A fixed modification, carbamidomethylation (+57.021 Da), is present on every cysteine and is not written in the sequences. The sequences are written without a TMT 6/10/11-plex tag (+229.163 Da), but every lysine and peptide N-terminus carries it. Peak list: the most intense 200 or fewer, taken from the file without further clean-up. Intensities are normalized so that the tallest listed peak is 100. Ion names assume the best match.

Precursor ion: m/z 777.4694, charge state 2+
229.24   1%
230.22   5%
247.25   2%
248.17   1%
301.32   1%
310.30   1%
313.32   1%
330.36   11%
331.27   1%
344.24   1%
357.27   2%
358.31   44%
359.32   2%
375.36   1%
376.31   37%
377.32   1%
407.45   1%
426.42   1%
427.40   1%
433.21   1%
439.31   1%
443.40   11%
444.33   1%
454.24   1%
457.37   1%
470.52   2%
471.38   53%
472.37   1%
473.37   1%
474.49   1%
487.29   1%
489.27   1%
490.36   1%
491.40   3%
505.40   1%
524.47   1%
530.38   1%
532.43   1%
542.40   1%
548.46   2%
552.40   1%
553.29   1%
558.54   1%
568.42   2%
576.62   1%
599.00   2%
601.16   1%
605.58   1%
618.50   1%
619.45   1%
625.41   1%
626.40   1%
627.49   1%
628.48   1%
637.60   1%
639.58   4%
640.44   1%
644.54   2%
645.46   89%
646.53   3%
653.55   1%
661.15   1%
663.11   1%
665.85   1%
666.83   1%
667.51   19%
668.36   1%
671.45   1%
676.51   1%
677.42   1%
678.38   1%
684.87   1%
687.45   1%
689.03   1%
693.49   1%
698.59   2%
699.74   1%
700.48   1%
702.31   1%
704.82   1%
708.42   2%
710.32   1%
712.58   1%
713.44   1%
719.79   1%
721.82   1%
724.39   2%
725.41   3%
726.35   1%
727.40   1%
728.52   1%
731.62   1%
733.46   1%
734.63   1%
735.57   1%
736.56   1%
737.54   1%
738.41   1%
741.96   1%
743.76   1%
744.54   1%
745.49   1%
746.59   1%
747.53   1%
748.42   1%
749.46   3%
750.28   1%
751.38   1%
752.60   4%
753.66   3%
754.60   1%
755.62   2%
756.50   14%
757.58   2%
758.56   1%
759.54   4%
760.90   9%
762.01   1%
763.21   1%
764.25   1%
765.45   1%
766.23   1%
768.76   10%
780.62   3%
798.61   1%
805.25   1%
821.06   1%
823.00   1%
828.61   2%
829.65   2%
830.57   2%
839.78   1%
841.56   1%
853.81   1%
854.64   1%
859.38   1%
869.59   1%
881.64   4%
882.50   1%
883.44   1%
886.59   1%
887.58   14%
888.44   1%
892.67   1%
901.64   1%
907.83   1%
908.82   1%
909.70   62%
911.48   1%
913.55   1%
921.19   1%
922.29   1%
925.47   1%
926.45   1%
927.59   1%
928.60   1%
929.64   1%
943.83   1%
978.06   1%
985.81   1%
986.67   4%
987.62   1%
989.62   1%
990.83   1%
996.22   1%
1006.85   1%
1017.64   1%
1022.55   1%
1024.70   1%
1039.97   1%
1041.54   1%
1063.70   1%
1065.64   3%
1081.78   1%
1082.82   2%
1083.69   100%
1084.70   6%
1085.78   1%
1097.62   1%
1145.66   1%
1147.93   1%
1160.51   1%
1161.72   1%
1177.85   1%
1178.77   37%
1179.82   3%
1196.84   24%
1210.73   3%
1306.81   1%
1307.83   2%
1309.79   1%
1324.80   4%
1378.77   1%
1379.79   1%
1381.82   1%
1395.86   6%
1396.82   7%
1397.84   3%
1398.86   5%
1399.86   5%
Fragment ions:
376.31: y_1 +K
491.40: y_2 +D
645.46: y_4 +PG
887.58: y_6 +LE
986.67: y_7 +V
1083.69: y_8 +P
1196.84: y_9 +L
599.00: y_9²⁺
358.31: b_1 +Q
471.38: b_2 +L
568.42: b_3 +P
667.51: b_4 +V
780.62: b_5 +L
909.70: b_6 +E
1178.77: b_9 +PGD
756.50: y_5-H2O
1065.64: y_8-H2O
330.36: a_1
443.40: a_2
639.58: a_4
752.60: a_5
881.64: a_6
768.76: prec-H2O²⁺
359.32: b_1 13C
377.32: y_1 13C
472.37: b_2 13C
646.53: y_4 13C
668.36: b_4 13C
757.58: y_5-H2O 13C
888.44: y_6 13C
987.62: y_7 13C
1084.70: y_8 13C
Call: QLPVLEPGDK (high, 99%)
Modified residues: only the fixed ones; Elemental formula: C65[13C]8H122N14[15N]2O20; Intensity explained: 76%; Protein match: Rab9 effector protein with kelch motifs (RABEPK, Q7Z6M1); Residues: 3-12; Precursor neutral mass: 1552.924 Da; Order not shown by the fragments: P7-G8

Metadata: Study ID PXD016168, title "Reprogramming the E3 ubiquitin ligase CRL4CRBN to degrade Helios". Species: Homo sapiens. Sample details: run type: fraction series; strain: Jurkat; material: cells; health: T-cell acute lymphoblastic leukemia cell line; time: 4 hours; tmt channels: vehicle (DMSO) x3, ALV1 1 µM, ALV2 1 µM; fraction: 24. Digestion: trypsin. These are CID spectra acquired on Orbitrap Fusion Lumos. Fragment tolerance: 0.5 m/z.